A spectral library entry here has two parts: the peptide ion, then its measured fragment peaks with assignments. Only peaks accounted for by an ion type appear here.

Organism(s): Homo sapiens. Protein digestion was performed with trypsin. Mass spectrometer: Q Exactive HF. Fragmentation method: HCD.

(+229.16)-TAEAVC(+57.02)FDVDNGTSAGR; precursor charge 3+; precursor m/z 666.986
120.081 | 46 imm(F)
133.043 | 29 imm(C(cam))
158.092 | 9 y1-NH3
172.072 | 10 int. NG
175.119 | 15 y1
201.087 | 4 int. AE
215.114 | 6 y2-NH3
230.170 | 19 intact tag
232.140 | 8 y2
263.102 | 6 int. FD
280.111 | 17 int. C(+57.02)F-CO
286.151 | 4 y3-NH3
303.177 | 5 y3
308.106 | 6 int. C(+57.02)F
331.217 | 8 b1
390.210 | 9 y4
402.254 | 10 b2
423.133 | 15 int. C(+57.02)FD
491.257 | 6 y5
503.303 | 7 a3
531.298 | 62 b3
548.279 | 14 y6
574.340 | 11 a4
602.335 | 100 b4
645.293 | 8 y7-NH3
662.321 | 35 y7
673.409 | 11 a5
701.403 | 48 b5
760.321 | 5 y8-NH3
777.348 | 26 y8
833.439 | 8 a6
861.433 | 10 b6
876.417 | 12 y9
991.444 | 11 y10
1123.529 | 9 b8
1138.512 | 6 y11
Confidence in the match: confident

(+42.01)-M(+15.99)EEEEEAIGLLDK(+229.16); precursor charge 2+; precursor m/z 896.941
190.053 | 79 b1
230.170 | 64 intact tag
255.097 | 10 b2-CH4SO
319.096 | 25 b2
330.129 | 6 int. EEA
370.124 | 34 int. EEE-H2O
376.275 | 100 y1
384.140 | 8 b3-CH4SO
388.135 | 50 int. EEE
420.143 | 6 a3
430.127 | 5 b3-H2O
448.138 | 25 b3
491.302 | 45 y2
517.178 | 13 int. EEEE
559.171 | 6 b4-H2O
577.180 | 11 b4
604.386 | 40 y3
706.223 | 6 b5
717.470 | 15 y4
774.492 | 79 y5
835.267 | 6 b6
887.576 | 20 y6
958.612 | 10 y7
1087.657 | 5 y8
Confidence in the match: confident

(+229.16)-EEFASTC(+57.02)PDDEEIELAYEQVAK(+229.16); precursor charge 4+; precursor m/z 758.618
120.081 | 11 imm(F)
133.043 | 24 imm(C(cam))
136.076 | 37 imm(Y)
207.113 | 6 int. AY-CO
213.087 | 9 int. PD
215.139 | 6 int. EI-CO
230.170 | 22 intact tag
235.107 | 4 int. AY
240.098 | 8 int. EQ-H2O
241.082 | 4 int. EE-H2O
243.134 | 10 int. EI
245.077 | 6 int. DE
258.108 | 4 int. EQ
259.092 | 4 int. EE
265.118 | 6 int. YE-CO
293.113 | 9 int. YE
328.114 | 27 int. PDD
359.212 | 9 b1
374.119 | 6 int. DEE
376.275 | 40 y1
421.171 | 5 int. YEQ
447.312 | 100 y2
457.156 | 19 int. PDDE
460.260 | 5 a2
488.255 | 39 b2
546.381 | 33 y3
586.199 | 25 int. PDDEE
607.329 | 10 a3
635.323 | 58 b3
657.412 | 9 y4-NH3
674.439 | 17 y4
678.366 | 7 a4
699.282 | 7 int. PDDEEI
706.360 | 50 b4
765.398 | 5 a5
775.382 | 22 b5-H2O
785.470 | 4 y5-H2O
793.392 | 23 b5
803.482 | 11 y5
866.445 | 6 a6
876.429 | 24 b6-H2O
894.440 | 12 b6
966.545 | 13 y6
1026.475 | 9 a7
1036.460 | 5 b7-H2O
1037.582 | 10 y7
1054.471 | 16 b7
1150.667 | 4 y8
Confidence in the match: confident

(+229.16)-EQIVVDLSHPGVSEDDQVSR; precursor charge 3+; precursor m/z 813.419
110.072 | 100 imm(H)
155.081 | 19 int. PG
158.092 | 4 y1-NH3
175.119 | 13 y1
197.103 | 5 int. SH-CO
215.103 | 3 int. VD
225.098 | 4 int. SH
230.170 | 16 intact tag
235.119 | 7 int. HP
245.124 | 4 y2-NH3
254.150 | 5 int. PGV
262.151 | 3 y2
314.171 | 3 int. VVD
331.218 | 5 a1
341.182 | 3 int. PGVS
359.119 | 3 int. DDQ
359.213 | 12 b1
361.219 | 3 y3
459.276 | 4 a2
471.267 | 6 y4-H2O
472.251 | 3 y4-NH3
487.271 | 35 b2
489.278 | 30 y4
572.361 | 15 a3
585.251 | 5 int. PGVSED
594.778 | 4 y11 2+
600.355 | 48 b3
604.305 | 20 y5
671.428 | 3 a4
699.423 | 50 b4
719.332 | 7 y6
798.492 | 18 b5
848.375 | 6 y7
913.519 | 65 b6
935.406 | 18 y8
1026.602 | 13 b7
1034.474 | 6 y9
1085.642 | 3 a8
1091.495 | 19 y10
1095.625 | 15 b8-H2O
1113.639 | 11 b8
1170.537 | 3 y11-H2O
1171.531 | 4 y11-NH3
1188.549 | 51 y11
Confidence in the match: confident

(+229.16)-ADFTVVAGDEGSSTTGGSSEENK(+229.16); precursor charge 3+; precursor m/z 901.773
145.061 | 6 int. GS
159.076 | 4 int. TG
171.113 | 3 int. VA
173.056 | 7 int. GD
187.071 | 5 int. EG
217.082 | 5 int. SE
230.170 | 54 intact tag
244.093 | 11 int. EN
245.077 | 9 int. DE
301.207 | 6 b1
302.098 | 10 int. GDE
343.161 | 6 int. VAGD
373.135 | 4 int. EEN
376.276 | 25 y1
416.234 | 31 b2
473.292 | 4 y2-NH3
490.318 | 32 y2
535.308 | 4 a3
563.303 | 18 b3
601.351 | 5 y3-H2O
619.361 | 25 y3
636.355 | 7 a4
646.340 | 19 b4-H2O
664.350 | 64 b4
730.393 | 4 y4-H2O
735.424 | 18 a5
745.408 | 15 b5-H2O
748.403 | 15 y4
763.418 | 100 b5
834.492 | 6 a6
835.436 | 20 y5
862.487 | 62 b6
922.468 | 11 y6
933.524 | 27 b7
979.489 | 15 y7
990.546 | 9 b8
1018.501 | 5 y8-H2O
1036.511 | 31 y8
1105.572 | 16 b9
1137.559 | 14 y9
1234.615 | 4 b10
1238.607 | 4 y10
Confidence in the match: confident

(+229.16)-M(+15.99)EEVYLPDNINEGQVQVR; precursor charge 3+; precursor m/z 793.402
136.076 | 99 imm(Y)
158.092 | 11 y1-NH3
175.119 | 41 y1
185.092 | 17 int. PD-CO
186.087 | 9 int. GQ
200.139 | 11 int. NI-CO
213.087 | 56 int. PD
228.134 | 16 int. NI
230.170 | 31 intact tag
244.093 | 14 int. NE
257.161 | 7 y2-NH3
274.187 | 15 y2
327.130 | 63 int. PDN
377.206 | 8 b1
385.219 | 7 y3-NH3
402.246 | 19 y3
440.214 | 16 int. LPDN
442.250 | 12 b2-CH4SO
501.314 | 18 y4
506.249 | 14 b2
571.293 | 69 b3-CH4SO
629.373 | 8 y5
635.291 | 75 b3
670.361 | 92 b4-CH4SO
686.394 | 67 y6
706.364 | 16 a4
734.359 | 100 b4
797.426 | 10 y7-H2O
815.438 | 27 y7
833.424 | 100 b5-CH4SO
869.427 | 15 a5
897.423 | 83 b5
912.454 | 14 y8-NH3
929.480 | 86 y8
946.509 | 40 b6-CH4SO
982.513 | 8 a6
1010.507 | 31 b6
1042.565 | 13 y9
1156.607 | 19 y10
1271.636 | 8 y11
1351.663 | 7 y12-NH3
1368.688 | 21 y12
Confidence in the match: confident